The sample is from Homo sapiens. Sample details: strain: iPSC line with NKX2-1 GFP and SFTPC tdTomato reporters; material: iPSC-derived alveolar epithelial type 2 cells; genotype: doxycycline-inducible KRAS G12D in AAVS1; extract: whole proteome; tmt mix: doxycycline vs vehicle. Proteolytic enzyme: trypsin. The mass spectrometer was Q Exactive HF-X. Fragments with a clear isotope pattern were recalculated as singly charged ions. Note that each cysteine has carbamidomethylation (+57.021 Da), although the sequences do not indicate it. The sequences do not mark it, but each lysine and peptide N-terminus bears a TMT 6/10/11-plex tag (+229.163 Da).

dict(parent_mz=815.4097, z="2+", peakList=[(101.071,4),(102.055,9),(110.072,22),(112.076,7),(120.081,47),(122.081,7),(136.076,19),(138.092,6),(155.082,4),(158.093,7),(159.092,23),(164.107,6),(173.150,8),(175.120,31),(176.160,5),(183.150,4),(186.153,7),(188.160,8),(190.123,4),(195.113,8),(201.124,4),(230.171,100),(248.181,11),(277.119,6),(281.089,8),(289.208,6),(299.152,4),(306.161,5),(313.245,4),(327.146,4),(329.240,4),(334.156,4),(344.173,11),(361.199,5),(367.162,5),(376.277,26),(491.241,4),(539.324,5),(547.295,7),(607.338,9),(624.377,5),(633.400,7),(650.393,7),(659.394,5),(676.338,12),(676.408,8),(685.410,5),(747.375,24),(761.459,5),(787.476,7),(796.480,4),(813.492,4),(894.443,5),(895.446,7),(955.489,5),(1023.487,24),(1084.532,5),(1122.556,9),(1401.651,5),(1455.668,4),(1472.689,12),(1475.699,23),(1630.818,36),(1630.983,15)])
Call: STEEAFEVFWR [firm, 99%]
Elemental formula: C73[13C]4H109N16[15N]O22 | Calculated mass: 1628.8038 Da | Explained intensity: 47% | From protein: Kinesin-like protein KIF23 (KIF23, Q02241) | Location: 272-282 | Species: Homo sapiens | Residues the ladder does not order: S1-E3
Interpreted peaks: immonium E at 102.055 | immonium F at 120.081 | y1-NH3 at 158.093 | immonium W at 159.092 | y1 at 175.120 | whole tag at 230.171 | a1 at 289.208 | y2-NH3 at 344.173 | y2 at 361.199 | y3-NH3 at 491.241 | b3 at 547.295 | y4 at 607.338 | b4 at 676.338 | b5 at 747.375 | b6 at 894.443 | b7 at 1023.487 | b8 at 1122.556